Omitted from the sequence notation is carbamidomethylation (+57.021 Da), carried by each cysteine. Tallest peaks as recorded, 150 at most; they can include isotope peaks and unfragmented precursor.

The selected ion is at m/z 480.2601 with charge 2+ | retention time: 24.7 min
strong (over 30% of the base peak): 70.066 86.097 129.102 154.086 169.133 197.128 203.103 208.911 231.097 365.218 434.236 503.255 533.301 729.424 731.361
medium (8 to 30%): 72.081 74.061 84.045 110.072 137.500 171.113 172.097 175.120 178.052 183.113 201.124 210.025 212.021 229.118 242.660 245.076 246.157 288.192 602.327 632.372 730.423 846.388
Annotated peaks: [(70.066, "imm(P)"), (72.081, "imm(V)"), (74.061, "a1"), (84.045, "imm(E-H2O)"), (169.133, "internal PV-CO"), (175.120, "y1"), (183.113, "internal VT-H2O"), (197.128, "internal PV"), (201.124, "internal VT"), (203.103, "a2"), (231.097, "b2"), (246.157, "y2"), (365.218, "y7++"), (434.236, "y4"), (533.301, "y5"), (632.372, "y6"), (729.424, "y7"), (730.423, "y7 isotope")]
Ranked matches:
  TEPVVTSAR (prob. 0.99)
Modified residues: none
Formula: C40H70N12O15
Taxon: Amycolatopsis mediterranei
Observed mass: 958.506 Da

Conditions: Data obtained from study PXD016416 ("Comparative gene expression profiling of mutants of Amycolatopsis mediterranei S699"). Organism of origin: Amycolatopsis mediterranei S699. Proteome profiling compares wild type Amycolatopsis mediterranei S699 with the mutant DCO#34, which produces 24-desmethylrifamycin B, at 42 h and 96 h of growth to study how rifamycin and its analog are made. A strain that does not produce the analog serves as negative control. Sample details: material: cells. Cleaved with trypsin. Instrument used: Q Exactive.